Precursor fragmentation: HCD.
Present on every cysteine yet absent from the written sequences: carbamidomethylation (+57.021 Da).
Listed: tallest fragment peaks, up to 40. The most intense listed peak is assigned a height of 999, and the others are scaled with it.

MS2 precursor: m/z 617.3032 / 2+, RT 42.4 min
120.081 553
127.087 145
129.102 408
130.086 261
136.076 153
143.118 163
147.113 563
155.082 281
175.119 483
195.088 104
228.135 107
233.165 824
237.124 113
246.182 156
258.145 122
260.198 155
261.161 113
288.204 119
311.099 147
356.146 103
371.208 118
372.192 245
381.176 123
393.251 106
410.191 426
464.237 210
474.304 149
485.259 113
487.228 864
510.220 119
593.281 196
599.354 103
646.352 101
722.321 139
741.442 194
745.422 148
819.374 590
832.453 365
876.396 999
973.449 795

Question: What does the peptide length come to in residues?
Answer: Its length is 11 residues.

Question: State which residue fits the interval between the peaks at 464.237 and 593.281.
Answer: With a residue mass of 129.043, glutamate (E) matches the gap of 129.044.

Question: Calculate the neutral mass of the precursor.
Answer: 1232.592 Da, i.e. (m/z − 1.00728) × 2.

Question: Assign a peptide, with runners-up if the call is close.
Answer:
#1 FIPGPEETSEK (0.99)

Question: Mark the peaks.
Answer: 876.396 (y_8+) | 487.228 (y_9++) | 233.165 (a_2+) | 973.449 (y_9+) | 819.374 (y_7+) | 147.113 (y_1+) | 120.081 (Imm-F) | 410.191 (y_7++) | 129.102 (y_1-H2O+) | 155.082 (int(PG)) | 130.086 (y_1-NH3+) | 464.237 (y_4+) | 593.281 (y_5+) | 127.087 (int(PG-CO)) | 722.321 (y_6+) | 381.176 (int(PGPE)) | 258.145 (y_2-H2O+) | 510.220 (int(PGPEE)) | 261.161 (b_2+) | 356.146 (int(PEE))